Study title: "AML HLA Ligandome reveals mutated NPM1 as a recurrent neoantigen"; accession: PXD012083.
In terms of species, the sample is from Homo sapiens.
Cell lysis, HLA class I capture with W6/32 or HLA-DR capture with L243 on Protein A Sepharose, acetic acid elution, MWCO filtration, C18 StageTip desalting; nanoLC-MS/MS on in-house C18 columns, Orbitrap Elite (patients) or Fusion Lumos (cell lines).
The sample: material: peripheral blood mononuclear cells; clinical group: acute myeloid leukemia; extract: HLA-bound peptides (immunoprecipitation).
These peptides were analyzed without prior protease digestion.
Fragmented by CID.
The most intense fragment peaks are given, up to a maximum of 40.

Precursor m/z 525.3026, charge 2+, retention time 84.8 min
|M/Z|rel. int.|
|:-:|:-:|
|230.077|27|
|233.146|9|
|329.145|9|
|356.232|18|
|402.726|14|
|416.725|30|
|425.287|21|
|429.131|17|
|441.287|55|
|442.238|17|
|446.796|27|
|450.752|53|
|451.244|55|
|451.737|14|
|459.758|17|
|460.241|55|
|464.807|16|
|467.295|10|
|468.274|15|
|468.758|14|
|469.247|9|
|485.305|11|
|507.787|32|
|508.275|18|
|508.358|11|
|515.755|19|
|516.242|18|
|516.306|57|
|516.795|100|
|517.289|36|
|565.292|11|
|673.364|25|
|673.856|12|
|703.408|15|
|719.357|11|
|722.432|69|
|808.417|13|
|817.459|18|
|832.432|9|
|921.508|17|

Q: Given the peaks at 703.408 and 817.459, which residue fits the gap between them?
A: A gap of 114.051 fits asparagine (N), residue mass 114.043.

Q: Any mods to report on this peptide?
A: The answer is no.

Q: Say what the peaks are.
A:
233.146: y2
565.292: y5
808.417: y7
921.508: y8
485.305: b4
703.408: b6
817.459: b7
459.758: b8 2+
467.295: b4-H2O
468.274: b4-NH3
450.752: b8-H2O 2+
451.244: b8-NH3 2+
516.306: p-H2O 2+
516.795: p-NH3 2+

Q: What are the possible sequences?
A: KIKDFANTI (secure, 99%)

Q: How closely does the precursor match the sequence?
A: By calculation the m/z is 525.3031, which means an error of -1.0 ppm.

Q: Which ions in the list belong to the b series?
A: b4, b6, b7 and b8.

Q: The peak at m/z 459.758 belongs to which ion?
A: For m/z 459.758, the assignment is b8 2+: the first 8 residues (KIKDFANT), charge 2+.

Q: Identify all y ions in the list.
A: y2, y5, y7 and y8.